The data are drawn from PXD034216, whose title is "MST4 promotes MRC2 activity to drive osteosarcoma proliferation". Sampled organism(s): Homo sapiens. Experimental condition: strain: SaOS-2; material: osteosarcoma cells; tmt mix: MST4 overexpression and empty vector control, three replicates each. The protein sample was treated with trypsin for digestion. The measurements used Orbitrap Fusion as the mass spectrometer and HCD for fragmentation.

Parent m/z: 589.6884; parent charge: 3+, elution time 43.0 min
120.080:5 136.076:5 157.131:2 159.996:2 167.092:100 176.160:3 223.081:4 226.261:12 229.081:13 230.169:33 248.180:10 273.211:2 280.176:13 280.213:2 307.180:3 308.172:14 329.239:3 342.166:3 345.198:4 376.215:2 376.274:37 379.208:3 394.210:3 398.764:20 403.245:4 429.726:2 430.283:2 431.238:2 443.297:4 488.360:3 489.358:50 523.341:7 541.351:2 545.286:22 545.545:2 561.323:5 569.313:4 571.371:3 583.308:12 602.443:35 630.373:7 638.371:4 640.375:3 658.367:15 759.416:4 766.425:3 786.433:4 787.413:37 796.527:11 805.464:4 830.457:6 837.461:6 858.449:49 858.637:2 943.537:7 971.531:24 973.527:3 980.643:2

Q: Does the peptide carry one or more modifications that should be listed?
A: Yes, modified as follows: a TMT 6/10/11-plex tag on the N-terminus, carbamidomethylation on H9 and a TMT 6/10/11-plex tag on K12.

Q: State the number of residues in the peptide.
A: The peptide has 12 residues.

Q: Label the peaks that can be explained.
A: 230.17 = cleaved tag; 280.18 = internal IH(cam)-CO; 308.17 = internal IH(cam); 376.27 = y1; 379.21 = internal AIH(cam); 398.76 = y4(2+); 403.25 = a3; 431.24 = b3; 489.36 = y2; 545.29 = b4; 583.31 = b9(2+); 602.44 = y3; 630.37 = a5; 658.37 = b5; 759.42 = a6; 787.41 = b6; 796.53 = y4; 830.46 = a7; 858.45 = b7; 943.54 = a8; 971.53 = b8; 980.64 = y6

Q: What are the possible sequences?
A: (tmt)-GSGNLEAIH(cam)IIK(tmt)
Est. probability: 90%

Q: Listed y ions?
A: y1, y2, y3, y4 and y6.

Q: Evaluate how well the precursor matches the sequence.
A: Calculated m/z 589.6891 implies an error of -1.3 ppm.

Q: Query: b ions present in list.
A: b3, b4, b5, b6, b7, b8 and b9.